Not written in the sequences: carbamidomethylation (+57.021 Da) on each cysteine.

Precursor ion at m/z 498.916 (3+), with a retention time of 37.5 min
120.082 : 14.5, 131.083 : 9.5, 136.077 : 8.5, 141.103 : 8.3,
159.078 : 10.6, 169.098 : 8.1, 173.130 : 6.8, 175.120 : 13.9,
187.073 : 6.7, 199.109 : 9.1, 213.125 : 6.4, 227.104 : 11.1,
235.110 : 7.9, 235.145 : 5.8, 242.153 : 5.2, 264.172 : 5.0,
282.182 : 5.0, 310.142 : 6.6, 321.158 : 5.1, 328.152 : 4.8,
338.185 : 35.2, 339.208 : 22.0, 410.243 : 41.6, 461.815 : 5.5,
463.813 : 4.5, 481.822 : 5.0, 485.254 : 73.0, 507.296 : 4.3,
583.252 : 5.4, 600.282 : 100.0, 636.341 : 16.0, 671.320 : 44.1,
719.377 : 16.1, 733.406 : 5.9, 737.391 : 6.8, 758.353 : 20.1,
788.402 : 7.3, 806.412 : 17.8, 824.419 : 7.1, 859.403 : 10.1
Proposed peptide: APLQPETSADFYR
Assignment confidence: very high, 99%
Other candidates: none
Modifications: none
Molecular formula: C67H99N17O22
Intensity explained: 91%
Bonds covered: 11 of 12
Taxon: Homo sapiens
Measured neutral mass: 1493.726 Da
Peak labels: F immonium (120.082) | int. SA-CO (131.083) | Y immonium (136.077) | a2 (141.103) | int. SA (159.078) | b2 (169.098) | y1 (175.120) | int. AD (187.073) | int. PE-CO (199.109) | int. PE (227.104) | int. LQ (242.153) | b3-H2O (264.172) | b3 (282.182) | int. PET-H2O (310.142) | y2-NH3 (321.158) | int. PET (328.152) | y2 (338.185) | int. PLQ (339.208) | b4 (410.243) | y3 (485.254) | b5 (507.296) | y4-NH3 (583.252) | y4 (600.282) | b6 (636.341) | y5 (671.320) | b7-H2O (719.377) | b7 (737.391) | y6 (758.353) | b8-H2O (806.412) | b8 (824.419) | y7 (859.403)

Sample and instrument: The sample was prepared from Homo sapiens. Proteins were subjected to digestion with trypsin. The method of fragmentation was HCD.